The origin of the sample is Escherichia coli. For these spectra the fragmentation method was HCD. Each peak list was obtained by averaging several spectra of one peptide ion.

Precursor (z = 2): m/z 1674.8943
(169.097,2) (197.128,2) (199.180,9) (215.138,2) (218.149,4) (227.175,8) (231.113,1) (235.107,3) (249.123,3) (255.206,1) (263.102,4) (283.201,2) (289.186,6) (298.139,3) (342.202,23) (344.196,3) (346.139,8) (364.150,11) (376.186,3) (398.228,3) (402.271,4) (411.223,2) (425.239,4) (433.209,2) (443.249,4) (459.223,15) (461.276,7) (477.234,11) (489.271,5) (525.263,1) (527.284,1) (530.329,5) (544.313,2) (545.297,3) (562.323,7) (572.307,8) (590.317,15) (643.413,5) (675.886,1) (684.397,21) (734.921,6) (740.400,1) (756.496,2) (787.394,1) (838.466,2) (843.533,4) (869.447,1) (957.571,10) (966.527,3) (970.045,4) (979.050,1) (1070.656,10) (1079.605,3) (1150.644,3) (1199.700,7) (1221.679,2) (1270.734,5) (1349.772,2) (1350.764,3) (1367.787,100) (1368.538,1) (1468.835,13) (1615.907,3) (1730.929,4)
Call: M[Oxidation]SGFYHKHFLKLLDFTPAELNSLLQLAAK
Confidence: probable, 95%
Elemental formula: C157H242N38O41S
Theoretical neutral mass: 3347.7740 Da
Protein match: Ornithine carbamoyltransferase subunit I (argI, P04391)
Position in protein: 1-29
Protein's organism: Escherichia coli
Fragment assignments:
(169.097,2) [PA internal] (197.128,2) [?] (199.180,9) [LL-CO internal] (215.138,2) [?] (218.149,4) [y2] (227.175,8) [LL internal] (231.113,1) [FT-H2O internal] (235.107,3) [DF-CO internal] (249.123,3) [FT internal] (255.206,1) [?] (263.102,4) [DF internal] (283.201,2) [?] (289.186,6) [y3] (298.139,3) [PAE internal] (342.202,23) [LLD internal] (344.196,3) [?] (346.139,8) [DFT-H2O internal] (364.150,11) [DFT internal] (376.186,3) [LDF internal] (398.228,3) [?] (402.271,4) [y4] (411.223,2) [PAEL internal] (425.239,4) [?] (433.209,2) [?] (443.249,4) [?] (459.223,15) [?] (461.276,7) [?] (477.234,11) [LDFT internal] (489.271,5) [LLDF internal] (525.263,1) [PAELN internal] (527.284,1) [?] (530.329,5) [y5] (544.313,2) [?] (545.297,3) [?] (562.323,7) [?] (572.307,8) [?] (590.317,15) [?] (643.413,5) [y6] (675.886,1) [?] (684.397,21) [?] (734.921,6) [y14++] (740.400,1) [?] (756.496,2) [y7] (787.394,1) [?] (838.466,2) [?] (843.533,4) [y8] (869.447,1) [?] (957.571,10) [y9] (966.527,3) [?] (970.045,4) [y18-H2O++] (979.050,1) [y18++] (1070.656,10) [y10] (1079.605,3) [?] (1150.644,3) [?] (1199.700,7) [y11] (1221.679,2) [?] (1270.734,5) [y12] (1349.772,2) [y13-H2O] (1350.764,3) [y13-NH3] (1367.787,100) [y13] (1368.538,1) [?] (1468.835,13) [y14] (1615.907,3) [y15] (1730.929,4) [y16]